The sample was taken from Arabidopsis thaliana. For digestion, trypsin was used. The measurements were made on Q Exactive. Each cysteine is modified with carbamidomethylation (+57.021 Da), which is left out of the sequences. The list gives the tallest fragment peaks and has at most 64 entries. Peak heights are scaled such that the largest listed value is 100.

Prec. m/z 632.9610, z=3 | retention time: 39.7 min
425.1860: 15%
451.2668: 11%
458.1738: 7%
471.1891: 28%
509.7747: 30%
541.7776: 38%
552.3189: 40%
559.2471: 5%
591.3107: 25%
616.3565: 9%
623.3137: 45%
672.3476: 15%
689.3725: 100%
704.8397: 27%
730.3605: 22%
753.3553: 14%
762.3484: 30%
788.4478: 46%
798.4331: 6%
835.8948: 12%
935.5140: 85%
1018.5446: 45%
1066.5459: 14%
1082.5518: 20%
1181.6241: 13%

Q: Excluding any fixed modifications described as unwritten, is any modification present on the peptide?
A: Yes, report oxidation on M7.

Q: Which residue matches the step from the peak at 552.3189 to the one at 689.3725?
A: A residue mass of 137.0589, that of histidine (H), matches the observed gap of 137.0536.

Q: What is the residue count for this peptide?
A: 14 residues long.

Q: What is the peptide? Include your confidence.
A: EPFDYYM[+15.9949]FVHTYIR
Reliability: firm, 99%
Also possible: nothing close

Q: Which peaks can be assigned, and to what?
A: 451.2668: y3; 552.3189: y4; 689.3725: y5; 788.4478: y6; 935.5140: y7; 1082.5518: y8; 541.7776: y8^2; 623.3137: y9^2; 704.8397: y10^2; 762.3484: y11^2; 835.8948: y12^2; 672.3476: y5-NH3; 1018.5446: y8-CH4SO; 591.3107: y9-CH4SO^2; 730.3605: y11-CH4SO^2; 753.3553: y11-H2O^2; 471.1891: b4-H2O; 458.1738: int. YM[+15.9949]F

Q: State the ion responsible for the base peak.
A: It is y5 at m/z 689.3725: the last 5 residues (HTYIR), charge 1+.

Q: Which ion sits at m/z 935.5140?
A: mz=935.5140; ion=y7; description=the last 7 residues (FVHTYIR), charge 1+